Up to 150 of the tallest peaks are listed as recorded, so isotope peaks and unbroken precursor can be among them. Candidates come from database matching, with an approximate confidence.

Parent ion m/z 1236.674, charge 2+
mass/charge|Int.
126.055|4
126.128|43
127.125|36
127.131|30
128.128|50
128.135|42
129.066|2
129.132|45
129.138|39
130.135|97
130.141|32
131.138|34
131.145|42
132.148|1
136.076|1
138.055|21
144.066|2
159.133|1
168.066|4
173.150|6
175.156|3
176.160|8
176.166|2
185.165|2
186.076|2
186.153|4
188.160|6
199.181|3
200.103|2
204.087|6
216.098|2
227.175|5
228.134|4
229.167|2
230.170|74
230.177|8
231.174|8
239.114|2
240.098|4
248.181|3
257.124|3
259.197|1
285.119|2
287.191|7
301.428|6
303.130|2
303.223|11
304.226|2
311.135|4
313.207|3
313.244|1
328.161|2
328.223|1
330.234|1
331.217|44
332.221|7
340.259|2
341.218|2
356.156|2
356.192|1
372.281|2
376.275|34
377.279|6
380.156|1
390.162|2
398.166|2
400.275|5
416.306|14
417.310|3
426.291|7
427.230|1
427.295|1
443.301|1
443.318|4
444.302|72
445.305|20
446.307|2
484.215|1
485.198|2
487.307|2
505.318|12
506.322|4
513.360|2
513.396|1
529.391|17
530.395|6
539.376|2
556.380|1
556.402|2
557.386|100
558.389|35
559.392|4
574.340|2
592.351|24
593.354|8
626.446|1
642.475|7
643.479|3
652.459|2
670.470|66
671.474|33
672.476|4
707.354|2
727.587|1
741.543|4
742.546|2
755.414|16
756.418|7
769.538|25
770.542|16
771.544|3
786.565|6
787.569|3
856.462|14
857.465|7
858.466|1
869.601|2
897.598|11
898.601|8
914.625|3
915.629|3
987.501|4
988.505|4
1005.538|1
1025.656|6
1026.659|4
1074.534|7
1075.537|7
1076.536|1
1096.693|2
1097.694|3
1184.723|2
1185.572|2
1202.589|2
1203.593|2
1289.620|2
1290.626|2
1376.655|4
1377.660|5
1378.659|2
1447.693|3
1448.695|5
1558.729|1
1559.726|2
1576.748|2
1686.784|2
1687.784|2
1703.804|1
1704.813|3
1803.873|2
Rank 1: (+229.16)-TLLLVQQASSQSMTYSEK(+229.16), confident
Modified residues: a TMT 6/10/11-plex tag on the N-terminus and a TMT 6/10/11-plex tag on K18
Elemental formula: C102[13C]8H184N24[15N]2O35S
Share of listed intensity explained: 89%
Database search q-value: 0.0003
Source protein: RAS protein activator like 2 (Rasal2, E9PW37)
Location: 824-841
Species: Mus musculus
Peak labels:
126.128	reporter ion
127.125	reporter ion
127.131	reporter ion
128.128	reporter ion
128.135	reporter ion
129.132	reporter ion
129.138	reporter ion
130.135	reporter ion
130.141	reporter ion
131.138	reporter ion
131.145	reporter ion
132.148	reporter ion isotope
136.076	Imm-Y
199.181	internal-LL-CO
200.103	internal-QA
216.098	internal-SQ
227.175	internal-LL
228.134	internal-VQ
230.170	whole tag
231.174	whole tag isotope
257.124	internal-QQ
285.119	internal-SSQ-H2O
303.130	internal-SSQ
303.223	a1
304.226	a1 isotope
328.161	internal-QQA
331.217	b1
332.221	b1 isotope
340.259	internal-LLL
341.218	internal-LVQ
356.192	internal-VQQ
376.275	y1
377.279	y1 isotope
390.162	internal-SSQS
416.306	a2
417.310	a2 isotope
426.291	b2-H2O
427.230	internal-VQQA
427.295	b2-H2O isotope
444.302	b2
445.305	b2 isotope
446.307	b2 2nd isotope
487.307	y2-H2O
505.318	y2
506.322	y2 isotope
529.391	a3
530.395	a3 isotope
539.376	b3-H2O
557.386	b3
558.389	b3 isotope
559.392	b3 2nd isotope
574.340	y3-H2O
592.351	y3
593.354	y3 isotope
642.475	a4
643.479	a4 isotope
652.459	b4-H2O
670.470	b4
671.474	b4 isotope
672.476	b4 2nd isotope
741.543	a5
742.546	a5 isotope
755.414	y4
756.418	y4 isotope
769.538	b5
770.542	b5 isotope
771.544	b5 2nd isotope
856.462	y5
857.465	y5 isotope
858.466	y5 2nd isotope
869.601	a6
897.598	b6
898.601	b6 isotope
987.501	y6
988.505	y6 isotope
1025.656	b7
1026.659	b7 isotope
1074.534	y7
1075.537	y7 isotope
1076.536	y7 2nd isotope
1096.693	b8
1097.694	b8 isotope
1185.572	y8-NH3
1202.589	y8
1203.593	y8 isotope
1289.620	y9
1290.626	y9 isotope
1376.655	y10
1377.660	y10 isotope
1378.659	y10 2nd isotope
1447.693	y11
1448.695	y11 isotope
1558.729	y12-NH3
1559.726	y12-NH3 isotope
1686.784	y13-NH3
1687.784	y13-NH3 isotope
1703.804	y13
1704.813	y13 isotope

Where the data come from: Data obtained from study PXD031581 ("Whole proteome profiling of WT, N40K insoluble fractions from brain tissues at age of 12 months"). Organism(s): Mus musculus. Recorded for this sample: run type: fraction series; material: hippocampus; time: 12 months of age; extract: RIPA-insoluble fraction (8 M urea, 2% SDS); tmt mix: wild type and N40K transgenic; fraction: 32. The protease used was trypsin. Instrument: Q Exactive HF, HCD.